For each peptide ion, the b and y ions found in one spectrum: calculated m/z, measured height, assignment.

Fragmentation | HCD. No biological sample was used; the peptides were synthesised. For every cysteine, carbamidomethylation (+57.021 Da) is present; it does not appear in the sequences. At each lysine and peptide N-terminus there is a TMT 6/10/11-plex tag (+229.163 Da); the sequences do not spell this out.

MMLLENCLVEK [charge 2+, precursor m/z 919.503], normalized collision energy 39
361.21: 91.99 (b1)
376.28: 79.00 (y1)
492.25: 100.00 (b2)
505.32: 64.01 (y2)
604.39: 30.00 (y3)
605.34: 91.99 (b3)
717.47: 17.00 (y4)
718.42: 48.00 (b4)
847.46: 43.99 (b5)
877.50: 16.00 (y5)
961.50: 20.00 (b6)
991.54: 24.00 (y6)
1120.59: 20.00 (y7)
1121.54: 29.00 (b7)
1233.67: 18.01 (y8)
1234.62: 21.00 (b8)
1333.69: 14.00 (b9)
1346.76: 12.00 (y9)
1462.73: 7.00 (b10)
1477.80: 8.00 (y10)

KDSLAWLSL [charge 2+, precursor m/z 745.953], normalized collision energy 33
132.10: 1.00 (y1)
219.13: 8.00 (y2)
332.22: 2.00 (y3)
451.79: 9.00 (b4++)
487.31: 54.98 (b5++)
518.30: 1.00 (y4)
580.35: 100.00 (b6++)
587.43: 1.00 (b1)
636.89: 81.01 (b7++)
680.41: 34.01 (b8++)
702.46: 3.00 (b2)
789.49: 1.00 (b3)
902.57: 3.00 (b4)
973.61: 10.00 (b5)
1159.69: 5.00 (b6)
1272.77: 2.00 (b7)

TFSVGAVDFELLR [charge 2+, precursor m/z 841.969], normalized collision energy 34
175.12: 46.00 (y1)
288.20: 6.00 (y2)
331.22: 39.99 (b1)
401.29: 24.00 (y3)
446.25: 6.00 (y7++)
478.29: 25.00 (b2)
530.33: 3.00 (y4)
565.32: 33.01 (b3)
664.39: 25.00 (b4)
677.40: 100.00 (y5)
721.41: 16.00 (b5)
792.45: 34.01 (b6)
891.49: 23.00 (y7)
962.53: 7.00 (y8)
1006.54: 58.01 (b8)
1019.55: 32.01 (y9)
1118.62: 12.00 (y10)
1153.61: 5.00 (b9)
1205.65: 22.00 (y11)
1282.65: 20.00 (b10)
1352.72: 25.00 (y12)
1395.74: 9.00 (b11)
1508.82: 7.00 (b12)